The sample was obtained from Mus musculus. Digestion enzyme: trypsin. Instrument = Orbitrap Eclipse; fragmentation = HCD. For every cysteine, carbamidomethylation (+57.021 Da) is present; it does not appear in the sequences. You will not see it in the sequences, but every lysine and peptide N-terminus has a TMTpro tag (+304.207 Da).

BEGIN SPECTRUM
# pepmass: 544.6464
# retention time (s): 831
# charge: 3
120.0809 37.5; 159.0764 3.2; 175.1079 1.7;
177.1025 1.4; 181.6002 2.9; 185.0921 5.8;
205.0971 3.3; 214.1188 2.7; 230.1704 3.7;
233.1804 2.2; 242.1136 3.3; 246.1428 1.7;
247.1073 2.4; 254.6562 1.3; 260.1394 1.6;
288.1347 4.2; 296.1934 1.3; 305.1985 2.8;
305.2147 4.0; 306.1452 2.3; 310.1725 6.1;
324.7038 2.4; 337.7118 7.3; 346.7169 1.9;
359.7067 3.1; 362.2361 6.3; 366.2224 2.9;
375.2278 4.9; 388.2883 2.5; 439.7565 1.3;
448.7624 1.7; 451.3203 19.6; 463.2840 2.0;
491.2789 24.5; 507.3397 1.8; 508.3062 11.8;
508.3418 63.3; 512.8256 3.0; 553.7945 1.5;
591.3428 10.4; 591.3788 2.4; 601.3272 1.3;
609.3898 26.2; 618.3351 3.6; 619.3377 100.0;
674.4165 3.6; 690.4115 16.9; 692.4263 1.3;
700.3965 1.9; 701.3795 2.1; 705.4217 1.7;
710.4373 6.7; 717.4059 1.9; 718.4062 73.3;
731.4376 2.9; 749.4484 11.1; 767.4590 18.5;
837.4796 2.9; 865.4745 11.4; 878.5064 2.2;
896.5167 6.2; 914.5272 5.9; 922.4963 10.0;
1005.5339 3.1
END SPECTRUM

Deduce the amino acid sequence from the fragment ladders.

The precursor's neutral mass is 1630.917 Da, given m/z 544.6464 and charge 3+.

The y series is read from the C-terminus and starts from water plus a proton (19.018):
y1 451.3203: +432.3025 = K(+304.21)
y2 508.3418: +57.0215 = G
y3 609.3898: +101.0480 = T
y4 710.4373: +101.0475 = T
y5 767.4590: +57.0217 = G
y6 914.5272: +147.0682 = F
Remaining mass between the last y ion and MH+: 717.40 = an open gap

The b series goes from the N-terminus, and its starting value is a proton (1.007):
b1 362.2361: +361.2288 = G with the terminal +304.21
b2 491.2789: +129.0428 = E
b3 619.3377: +128.0588 = Q
b4 718.4062: +99.0685 = V
b5 865.4745: +147.0683 = F
b6 922.4963: +57.0218 = G

For the matched peptide, GEQVFGTTGK, the calculated mass is 1630.918 Da.

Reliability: 0.99
Fragment matches: 619.3377 = b3 | 718.4062 = b4 | 508.3418 = y2 | 120.0809 = F immonium | 609.3898 = y3 | 491.2789 = b2 | 451.3203 = y1 | 767.4590 = y5 | 690.4115 = a4 | 865.4745 = b5 | 749.4484 = y5-H2O | 591.3428 = a3 | 922.4963 = b6 | 710.4373 = y4 | 362.2361 = b1 | 896.5167 = y6-H2O | 914.5272 = y6 | 375.2278 = y5-H2O^2 | 288.1347 = int FGT-H2O | 305.2147 = whole tag | 205.0971 = int FG | 159.0764 = int GT | 1005.5339 = b7-H2O | 837.4796 = a5 | 305.1985 = y3^2 | 591.3788 = y3-H2O | 306.1452 = int FGT | 701.3795 = b4-NH3 | 463.2840 = a2 | 346.7169 = y4-H2O^2 | 700.3965 = b4-H2O | 448.7624 = y6-H2O^2 | 177.1025 = int FG-CO | 296.1934 = y3-H2O^2 | 601.3272 = b3-H2O | 692.4263 = y4-H2O